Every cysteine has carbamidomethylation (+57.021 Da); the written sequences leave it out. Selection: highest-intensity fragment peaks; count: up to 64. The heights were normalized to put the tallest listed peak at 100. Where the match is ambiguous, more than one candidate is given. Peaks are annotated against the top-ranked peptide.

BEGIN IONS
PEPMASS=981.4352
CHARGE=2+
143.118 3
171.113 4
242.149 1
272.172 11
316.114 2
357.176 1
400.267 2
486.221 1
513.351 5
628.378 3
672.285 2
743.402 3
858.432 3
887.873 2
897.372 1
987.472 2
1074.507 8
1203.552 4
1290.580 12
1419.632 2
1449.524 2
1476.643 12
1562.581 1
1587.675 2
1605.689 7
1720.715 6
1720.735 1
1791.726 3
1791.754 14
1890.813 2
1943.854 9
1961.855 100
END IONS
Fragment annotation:
y2 272.172
y3 400.267
y4 513.351
y5 628.378
y6 743.402
y7 858.432
y8 987.472
y9 1074.507
y10 1203.552
y11 1290.580
y12 1419.632
y13 1476.643
y14 1605.689
y15 1720.715
y16 1791.754
y17 1890.813
b2 171.113
b3 242.149
b4 357.176
b5 486.221
b7 672.285
b14 1449.524
y14-H2O 1587.675
y16-NH3++ 887.873
a2 143.118
prec 1961.855
ADE internal 316.114
Assignment: AVADEGESESEDDDLKPR
P(correct): 99%
PTMs: none
Chemical formula: C78H124N22O37
Theoretical neutral mass: 1960.8498 Da
Intensity explained: 94%
Bonds covered: 16 of 17
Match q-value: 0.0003
Source protein: Ubiquitin carboxyl-terminal hydrolase 20 (USP20, Q9Y2K6)
Location: 125-142
Neutral mass: 1960.856 Da
Order not fixed by the main ion series: P17-R18

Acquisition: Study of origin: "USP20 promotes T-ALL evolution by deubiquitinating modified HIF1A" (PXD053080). Sample: Homo sapiens. Conditions of this sample: material: cell lysate immunoprecipitate; genotype: USP20-Flag overexpression; treatment: anti-Flag (USP20-Flag) pull-down. Protease used: trypsin. Instrument = Orbitrap Exploris 480. Fragments with a clear isotope pattern were recalculated as singly charged ions.